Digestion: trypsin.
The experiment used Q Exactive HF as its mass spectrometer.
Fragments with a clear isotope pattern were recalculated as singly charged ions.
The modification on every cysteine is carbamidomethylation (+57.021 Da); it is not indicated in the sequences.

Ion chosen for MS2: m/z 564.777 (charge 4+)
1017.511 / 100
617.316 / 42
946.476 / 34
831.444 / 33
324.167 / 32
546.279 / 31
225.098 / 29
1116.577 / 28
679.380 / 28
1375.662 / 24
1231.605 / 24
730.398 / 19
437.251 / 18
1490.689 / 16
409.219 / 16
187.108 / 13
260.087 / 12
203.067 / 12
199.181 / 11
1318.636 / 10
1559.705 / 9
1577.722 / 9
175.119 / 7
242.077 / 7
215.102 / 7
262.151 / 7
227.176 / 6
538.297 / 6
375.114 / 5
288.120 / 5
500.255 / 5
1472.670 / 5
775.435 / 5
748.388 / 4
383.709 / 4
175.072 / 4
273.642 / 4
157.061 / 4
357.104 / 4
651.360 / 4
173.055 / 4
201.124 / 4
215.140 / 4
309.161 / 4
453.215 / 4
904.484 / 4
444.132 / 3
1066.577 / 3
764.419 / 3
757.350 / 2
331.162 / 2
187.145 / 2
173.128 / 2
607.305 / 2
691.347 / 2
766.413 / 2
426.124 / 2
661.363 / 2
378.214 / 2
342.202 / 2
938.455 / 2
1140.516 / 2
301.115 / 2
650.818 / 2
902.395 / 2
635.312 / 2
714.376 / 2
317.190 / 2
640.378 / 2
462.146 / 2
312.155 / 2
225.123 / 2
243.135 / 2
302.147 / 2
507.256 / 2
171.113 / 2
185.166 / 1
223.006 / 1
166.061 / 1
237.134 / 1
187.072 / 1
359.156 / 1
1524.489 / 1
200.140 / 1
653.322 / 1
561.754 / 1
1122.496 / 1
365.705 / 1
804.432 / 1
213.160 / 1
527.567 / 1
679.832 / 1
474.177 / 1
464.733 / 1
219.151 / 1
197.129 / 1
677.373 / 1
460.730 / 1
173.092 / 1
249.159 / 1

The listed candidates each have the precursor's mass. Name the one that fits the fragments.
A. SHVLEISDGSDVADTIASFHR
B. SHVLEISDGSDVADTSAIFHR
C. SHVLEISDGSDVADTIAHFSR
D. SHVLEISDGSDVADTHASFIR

Selected: C, SHVLEISDGSDVADTIAHFSR. Ion matches (b and y): 24 for A, 20 for B, 26 for C and 20 for D.

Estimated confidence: 99%
Fragment ions: internal VA = 171.11 | internal DG = 173.06 | internal IS-CO = 173.13 | internal SD-CO = 175.07 | y1 = 175.12 | internal VL-CO = 185.17 | internal AD = 187.07 | internal DV-CO = 187.11 | internal TI-CO = 187.15 | internal TI-H2O = 197.13 | internal IS = 201.12 | internal SD = 203.07 | internal VL = 213.16 | internal DV = 215.10 | internal TI = 215.14 | b2 = 225.10 | internal LE-H2O = 225.12 | internal HV = 237.13 | internal SDG-H2O = 242.08 | internal LE = 243.14 | internal SDG = 260.09 | y2 = 262.15 | y4^2 = 273.64 | internal ADT = 288.12 | y5^2 = 309.16 | b3 = 324.17 | internal VLE = 342.20 | internal GSDV = 359.16 | y6^2 = 365.71 | internal DGSD = 375.11 | b7^2 = 383.71 | y3 = 409.22 | b4 = 437.25 | b9-H2O^2 = 460.73 | y8-H2O^2 = 464.73 | y9-H2O^2 = 500.26 | y4 = 546.28 | b11-H2O^2 = 561.75 | y11-H2O^2 = 607.31 | y5 = 617.32 | y12-H2O^2 = 650.82 | b6-H2O = 661.36 | b6 = 679.38 | y6 = 730.40 | b7 = 766.41 | y7 = 831.44 | b9 = 938.46 | y8 = 946.48 | y9 = 1017.51 | y10 = 1116.58 | b11-H2O = 1122.50 | b11 = 1140.52 | y11 = 1231.61 | y12 = 1318.64 | y13 = 1375.66 | y14-H2O = 1472.67 | y14 = 1490.69 | y15-H2O = 1559.71 | y15 = 1577.72